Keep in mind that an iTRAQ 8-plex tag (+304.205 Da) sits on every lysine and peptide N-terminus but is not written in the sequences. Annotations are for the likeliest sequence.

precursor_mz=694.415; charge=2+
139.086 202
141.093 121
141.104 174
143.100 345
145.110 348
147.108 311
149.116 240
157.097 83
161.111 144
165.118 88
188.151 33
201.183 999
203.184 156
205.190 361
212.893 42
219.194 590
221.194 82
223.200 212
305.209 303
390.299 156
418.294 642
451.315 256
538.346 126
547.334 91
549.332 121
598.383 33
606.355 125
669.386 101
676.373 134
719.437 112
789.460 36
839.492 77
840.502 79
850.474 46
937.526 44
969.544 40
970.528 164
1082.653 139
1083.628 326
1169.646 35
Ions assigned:
- 451.315: y1 +K
- 538.346: y2 +S
- 669.386: y3 +M
- 839.492: y5 +GL
- 970.528: y6 +M
- 418.294: b1 +I
- 549.332: b2 +M
- 606.355: b3 +G
- 719.437: b4 +L
- 850.474: b5 +M
- 390.299: a1
- 305.209: cleaved tag
- 840.502: y5 iso1
Likeliest peptide: IMGLMSK
ID confidence: high, 99%
Formula: C47[13C]14H110N14[15N]2O15S2
Theoretical neutral mass: 1386.8188 Da
Intensity explained: 30%
Bonds covered: 6 of 6
Protein's organism: Acanthochromis polyacanthus
Residues whose order the peaks leave open: none

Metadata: Sample organism: Acanthochromis polyacanthus. The digesting enzyme was trypsin. Data acquired on Q Exactive HF.